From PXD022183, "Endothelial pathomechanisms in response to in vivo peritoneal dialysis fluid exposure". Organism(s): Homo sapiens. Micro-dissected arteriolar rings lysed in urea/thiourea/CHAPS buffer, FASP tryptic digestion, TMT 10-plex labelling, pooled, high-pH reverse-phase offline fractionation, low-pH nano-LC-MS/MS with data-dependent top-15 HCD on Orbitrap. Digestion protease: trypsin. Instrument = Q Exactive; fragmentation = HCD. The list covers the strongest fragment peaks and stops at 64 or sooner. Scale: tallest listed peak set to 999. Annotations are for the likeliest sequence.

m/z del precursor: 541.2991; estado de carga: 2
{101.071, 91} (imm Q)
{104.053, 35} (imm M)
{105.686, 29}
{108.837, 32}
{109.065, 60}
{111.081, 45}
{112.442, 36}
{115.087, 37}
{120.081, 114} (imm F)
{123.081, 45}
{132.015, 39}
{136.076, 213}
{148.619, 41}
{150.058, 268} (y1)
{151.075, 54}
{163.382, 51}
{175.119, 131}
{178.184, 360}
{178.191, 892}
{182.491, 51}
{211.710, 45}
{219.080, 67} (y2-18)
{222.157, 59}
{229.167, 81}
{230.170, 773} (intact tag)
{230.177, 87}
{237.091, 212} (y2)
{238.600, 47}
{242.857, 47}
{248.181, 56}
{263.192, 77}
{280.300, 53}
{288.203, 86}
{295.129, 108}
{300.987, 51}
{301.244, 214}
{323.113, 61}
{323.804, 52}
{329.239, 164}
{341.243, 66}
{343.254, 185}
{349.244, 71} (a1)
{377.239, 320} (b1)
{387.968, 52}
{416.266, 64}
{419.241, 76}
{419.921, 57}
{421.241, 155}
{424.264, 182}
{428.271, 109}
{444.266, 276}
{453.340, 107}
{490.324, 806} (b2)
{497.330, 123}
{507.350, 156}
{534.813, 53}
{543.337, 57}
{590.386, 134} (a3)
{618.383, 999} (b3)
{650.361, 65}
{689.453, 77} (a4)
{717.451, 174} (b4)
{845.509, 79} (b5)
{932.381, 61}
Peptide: (+229.16)-FLQVQSM (0.98)
Mods: a TMT 6/10/11-plex tag on the N-terminus | Elemental formula: C46[13C]4H81N10[15N]O13S | Monoisotopic mass: 1080.5841 Da | Bonds covered: 6 of 6 | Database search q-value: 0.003 | Taxon: Homo sapiens | Precursor neutral mass: 1080.584 Da | Specificity: one end was not made by the enzyme